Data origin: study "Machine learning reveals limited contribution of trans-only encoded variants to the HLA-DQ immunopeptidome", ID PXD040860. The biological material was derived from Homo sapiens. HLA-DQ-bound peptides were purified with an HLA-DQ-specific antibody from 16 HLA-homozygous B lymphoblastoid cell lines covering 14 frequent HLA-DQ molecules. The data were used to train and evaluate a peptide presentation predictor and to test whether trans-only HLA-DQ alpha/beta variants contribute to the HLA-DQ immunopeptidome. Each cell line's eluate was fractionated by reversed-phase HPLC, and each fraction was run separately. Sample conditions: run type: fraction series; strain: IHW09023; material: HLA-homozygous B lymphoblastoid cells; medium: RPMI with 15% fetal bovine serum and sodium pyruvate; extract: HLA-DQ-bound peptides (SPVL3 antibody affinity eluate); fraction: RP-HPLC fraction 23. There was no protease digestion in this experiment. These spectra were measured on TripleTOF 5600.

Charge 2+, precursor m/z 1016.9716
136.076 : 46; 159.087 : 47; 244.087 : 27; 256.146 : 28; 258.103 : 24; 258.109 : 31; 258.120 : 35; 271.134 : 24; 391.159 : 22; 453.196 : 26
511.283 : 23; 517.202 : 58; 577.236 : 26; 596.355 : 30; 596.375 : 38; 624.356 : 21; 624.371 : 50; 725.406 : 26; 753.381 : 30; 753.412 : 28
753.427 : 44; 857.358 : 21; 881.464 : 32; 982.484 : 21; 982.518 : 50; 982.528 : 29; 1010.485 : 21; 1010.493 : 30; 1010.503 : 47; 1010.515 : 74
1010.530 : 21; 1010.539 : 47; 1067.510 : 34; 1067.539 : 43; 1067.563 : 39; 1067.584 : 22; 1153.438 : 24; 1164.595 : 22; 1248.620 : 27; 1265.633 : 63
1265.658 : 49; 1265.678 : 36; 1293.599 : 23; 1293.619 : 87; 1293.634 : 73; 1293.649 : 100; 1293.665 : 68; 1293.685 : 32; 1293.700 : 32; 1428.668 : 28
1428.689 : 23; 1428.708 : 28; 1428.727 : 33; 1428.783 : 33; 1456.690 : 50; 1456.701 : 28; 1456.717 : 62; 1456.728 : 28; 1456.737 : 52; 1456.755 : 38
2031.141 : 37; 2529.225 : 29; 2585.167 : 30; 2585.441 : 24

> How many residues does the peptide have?
16 amino acid residues.

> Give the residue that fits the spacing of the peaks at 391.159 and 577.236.
Subtraction gives 186.077, which matches the residue mass of tryptophan (W) (186.079).

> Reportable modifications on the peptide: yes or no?
No, nothing to report.

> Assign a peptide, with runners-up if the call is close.
RAPWIEQEGPEYWDQE (99%)

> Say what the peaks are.
1293.619  b11
1265.633  a11
982.518  a8
1456.690  b12
1010.503  b8
136.076  immonium Y
1067.539  b9
596.375  a5
881.464  b7
258.109  y2-18
1428.708  a12
753.412  b6
577.236  y4
511.283  b4
391.159  y3
1164.595  b10
624.356  b5

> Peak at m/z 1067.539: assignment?
The peak at m/z 1067.539 belongs to b9, i.e. the first 9 residues (RAPWIEQEG), charge 1+.

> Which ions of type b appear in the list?
b4, b5, b6, b7, b8, b9, b10, b11 and b12.